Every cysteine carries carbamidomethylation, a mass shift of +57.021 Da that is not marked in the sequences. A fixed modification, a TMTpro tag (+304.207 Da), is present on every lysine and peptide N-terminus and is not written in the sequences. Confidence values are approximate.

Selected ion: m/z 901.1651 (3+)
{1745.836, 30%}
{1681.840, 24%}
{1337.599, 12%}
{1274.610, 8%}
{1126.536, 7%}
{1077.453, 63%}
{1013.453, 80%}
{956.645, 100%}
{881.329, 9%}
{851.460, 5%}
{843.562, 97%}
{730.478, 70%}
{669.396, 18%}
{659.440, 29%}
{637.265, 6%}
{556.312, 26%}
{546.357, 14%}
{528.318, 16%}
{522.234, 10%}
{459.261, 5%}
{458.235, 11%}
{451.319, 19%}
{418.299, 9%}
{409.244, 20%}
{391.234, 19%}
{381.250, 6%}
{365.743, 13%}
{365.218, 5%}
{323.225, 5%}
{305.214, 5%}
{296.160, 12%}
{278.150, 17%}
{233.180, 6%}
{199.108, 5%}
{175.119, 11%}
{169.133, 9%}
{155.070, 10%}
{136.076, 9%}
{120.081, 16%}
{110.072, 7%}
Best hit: LQIALLPPTLFIPVEDDAM[Oxidation]ER
Probability correct: 99%
Modified residues: oxidation on M19
Bonds covered: 12 of 20
From protein: dipeptidyl-peptidase IV (DPP8, A0A9F2WGD8)
Location: 387-407
Neutral mass: 2700.473 Da
Marked peaks: 175.119 -> y1, 522.234 -> y4, 637.265 -> y5, 881.329 -> y7, 1077.453 -> y9, 1337.599 -> y11, 1745.836 -> y15, 418.299 -> b1, 546.357 -> b2, 659.440 -> b3, 730.478 -> b4, 843.562 -> b5, 956.645 -> b6, 458.235 -> y4-CH4SO, 1013.453 -> y9-CH4SO, 1126.536 -> y10-CH4SO, 1681.840 -> y15-CH4SO, 199.108 -> internal PT, 278.150 -> internal PPT-H2O, 296.160 -> internal PPT, 409.244 -> internal LPPT, 459.261 -> internal PTLF, 556.312 -> internal PPTLF, 669.396 -> internal PPTLFI, 120.081 -> imm. F, 305.214 -> tag ion

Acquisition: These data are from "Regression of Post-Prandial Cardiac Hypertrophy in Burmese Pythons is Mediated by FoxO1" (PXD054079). The analysed material came from Python bivittatus. Sample conditions: material: heart ventricle tissue; mixed: pooled feeding timepoints (TMT multiplex). Proteolysis was carried out with trypsin. The measurements were made on Q Exactive HF-X. The software merged each recognised isotope cluster into one peak at charge 1.